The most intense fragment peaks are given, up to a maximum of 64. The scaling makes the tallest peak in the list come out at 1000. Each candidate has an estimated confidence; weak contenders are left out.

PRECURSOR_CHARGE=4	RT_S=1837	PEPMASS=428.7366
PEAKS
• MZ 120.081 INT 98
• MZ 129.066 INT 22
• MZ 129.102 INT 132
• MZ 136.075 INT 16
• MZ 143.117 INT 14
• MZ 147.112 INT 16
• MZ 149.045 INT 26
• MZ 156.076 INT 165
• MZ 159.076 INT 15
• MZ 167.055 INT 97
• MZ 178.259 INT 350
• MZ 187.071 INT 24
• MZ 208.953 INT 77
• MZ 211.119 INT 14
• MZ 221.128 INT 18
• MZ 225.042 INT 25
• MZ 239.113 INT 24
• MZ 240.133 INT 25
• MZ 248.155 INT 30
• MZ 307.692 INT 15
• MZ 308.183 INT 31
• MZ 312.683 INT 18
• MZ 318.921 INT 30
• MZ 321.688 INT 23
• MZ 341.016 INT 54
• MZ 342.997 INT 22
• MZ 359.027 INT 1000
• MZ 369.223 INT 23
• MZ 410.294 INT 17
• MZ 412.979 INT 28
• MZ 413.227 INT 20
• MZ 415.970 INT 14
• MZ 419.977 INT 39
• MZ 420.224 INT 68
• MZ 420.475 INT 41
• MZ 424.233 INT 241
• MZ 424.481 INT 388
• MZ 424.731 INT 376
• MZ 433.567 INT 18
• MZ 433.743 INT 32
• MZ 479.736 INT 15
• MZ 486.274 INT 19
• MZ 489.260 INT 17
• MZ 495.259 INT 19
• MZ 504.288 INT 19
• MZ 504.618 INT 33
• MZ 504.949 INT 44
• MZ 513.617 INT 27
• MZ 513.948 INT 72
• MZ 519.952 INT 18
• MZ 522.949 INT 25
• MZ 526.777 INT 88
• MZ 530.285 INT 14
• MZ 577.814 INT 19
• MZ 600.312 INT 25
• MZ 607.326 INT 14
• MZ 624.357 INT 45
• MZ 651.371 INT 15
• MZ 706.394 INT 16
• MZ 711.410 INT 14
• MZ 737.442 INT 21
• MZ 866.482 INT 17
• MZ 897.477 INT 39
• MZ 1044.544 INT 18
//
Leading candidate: QQKKFGEEIARLQH
Confidence: high, 90%
Modified residues: none; Elemental formula: C75H122N24O22; Monoisotopic mass: 1710.9166 Da; Precursor mass error: +0.4 ppm; Intensity explained: 39%; Bonds covered: 6 of 13; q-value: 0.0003; Species: Homo sapiens
Assignments: 156.076 -> y1, 624.357 -> y5, 312.683 -> y5²⁺, 737.442 -> y6, 369.223 -> y6²⁺, 866.482 -> y7, 433.743 -> y7²⁺, 526.777 -> y9²⁺, 600.312 -> y10²⁺, 607.326 -> y5-NH3, 489.260 -> y8-H2O²⁺, 239.113 -> b2-H2O, 248.155 -> b4-H2O²⁺, 321.688 -> b5-H2O²⁺, 479.736 -> b8-NH3²⁺, 706.394 -> b12-NH3²⁺, 424.233 -> prec-H2O⁴⁺, 424.481 -> prec-NH3⁴⁺, 120.081 -> F immonium, 424.731 -> prec-NH3⁴⁺ iso1

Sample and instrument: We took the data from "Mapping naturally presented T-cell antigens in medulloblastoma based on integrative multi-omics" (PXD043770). Organism of origin: Homo sapiens. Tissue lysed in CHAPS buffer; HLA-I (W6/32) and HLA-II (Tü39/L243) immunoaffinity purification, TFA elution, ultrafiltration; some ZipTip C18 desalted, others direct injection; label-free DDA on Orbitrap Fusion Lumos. Experimental condition: material: brain tumor tissue; clinical group: medulloblastoma; extract: HLA class II immunoprecipitation (Tü39 and L243). Prep note: protease digestion skipped. Which instrument and fragmentation? Orbitrap Fusion Lumos and HCD.